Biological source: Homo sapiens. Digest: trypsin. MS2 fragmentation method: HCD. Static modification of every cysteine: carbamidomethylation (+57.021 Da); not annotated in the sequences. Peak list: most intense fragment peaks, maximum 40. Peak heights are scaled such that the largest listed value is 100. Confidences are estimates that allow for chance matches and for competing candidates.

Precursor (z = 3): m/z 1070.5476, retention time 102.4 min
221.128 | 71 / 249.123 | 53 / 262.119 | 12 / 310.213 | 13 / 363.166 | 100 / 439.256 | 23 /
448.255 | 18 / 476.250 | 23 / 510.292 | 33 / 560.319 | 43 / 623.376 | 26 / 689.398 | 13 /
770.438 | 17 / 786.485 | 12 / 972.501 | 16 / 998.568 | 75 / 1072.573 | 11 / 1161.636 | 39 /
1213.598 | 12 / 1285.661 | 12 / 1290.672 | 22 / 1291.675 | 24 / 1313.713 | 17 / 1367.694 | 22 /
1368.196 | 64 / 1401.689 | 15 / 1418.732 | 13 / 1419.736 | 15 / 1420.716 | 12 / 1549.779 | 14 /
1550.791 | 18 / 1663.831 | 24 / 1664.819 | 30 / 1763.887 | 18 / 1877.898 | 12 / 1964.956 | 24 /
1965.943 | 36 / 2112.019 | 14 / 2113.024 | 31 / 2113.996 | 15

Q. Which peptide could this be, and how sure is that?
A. TFNLPVLEALFSDVNMQEYPDLIHIYK (0.99)

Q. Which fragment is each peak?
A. 221.128 a2+; 249.123 b2+; 262.119 int FN; 310.213 int LPV; 363.166 b3+; 439.256 int PVLE; 448.255 a4+; 476.250 b4+; 510.292 int PVLEA; 560.319 y4+; 623.376 int PVLEAL; 689.398 int PDLIHI; 786.485 y6+; 998.568 y8+; 1161.636 y9+; 1290.672 y10+; 1291.675 y10+ 13C; 1367.694 y23++; 1368.196 y23++ 13C; 1418.732 y11+; 1419.736 y11+ 13C; 1549.779 y12+; 1550.791 y12+ 13C; 1877.898 y15+; 1964.956 y16+; 1965.943 y16+ 13C; 2112.019 y17+; 2113.024 y17+ 13C

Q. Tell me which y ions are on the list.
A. y4, y6, y8, y9, y10, y11, y12, y15, y16, y17 and y23.

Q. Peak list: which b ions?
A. b2, b3 and b4.